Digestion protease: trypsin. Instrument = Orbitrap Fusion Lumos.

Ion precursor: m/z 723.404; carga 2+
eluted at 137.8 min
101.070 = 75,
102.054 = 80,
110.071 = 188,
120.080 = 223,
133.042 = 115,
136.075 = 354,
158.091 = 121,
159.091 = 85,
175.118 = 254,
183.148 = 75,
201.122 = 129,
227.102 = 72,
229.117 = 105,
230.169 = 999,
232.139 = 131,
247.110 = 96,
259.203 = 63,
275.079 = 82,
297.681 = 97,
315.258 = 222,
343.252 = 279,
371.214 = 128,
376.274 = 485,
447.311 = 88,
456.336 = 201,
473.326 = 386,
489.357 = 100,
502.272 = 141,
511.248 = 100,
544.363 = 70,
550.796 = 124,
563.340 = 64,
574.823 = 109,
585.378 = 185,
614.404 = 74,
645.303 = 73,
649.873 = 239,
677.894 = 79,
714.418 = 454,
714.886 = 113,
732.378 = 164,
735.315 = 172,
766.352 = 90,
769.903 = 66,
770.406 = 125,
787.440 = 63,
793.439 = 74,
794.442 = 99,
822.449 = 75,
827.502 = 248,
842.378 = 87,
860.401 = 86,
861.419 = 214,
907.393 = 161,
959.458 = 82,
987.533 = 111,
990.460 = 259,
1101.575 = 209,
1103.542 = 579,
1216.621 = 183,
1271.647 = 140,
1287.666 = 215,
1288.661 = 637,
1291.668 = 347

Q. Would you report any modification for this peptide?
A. Affirmative: a TMT 6/10/11-plex tag on the N-terminus and carbamidomethylation on C6.

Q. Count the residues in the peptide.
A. 10 residues.

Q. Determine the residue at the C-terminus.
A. Arginine [R].

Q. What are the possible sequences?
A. (tmt)-LLEEIC(cam)NLGR (99%)

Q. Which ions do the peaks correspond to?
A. tag ion (230.169), y9 (1103.542), b4 (714.418), b1 (343.252), y8 (990.460), y1 (175.118), b5 (827.502), a1 (315.258), y7 (861.419), b7 (1101.575), b2 (456.336), b3 (585.378), y6 (732.378), y2 (232.139), y1-NH3 (158.091), Imm-C(cam) (133.042), precursor-NH3++ (714.886), b6 (987.533), Imm-E (102.054)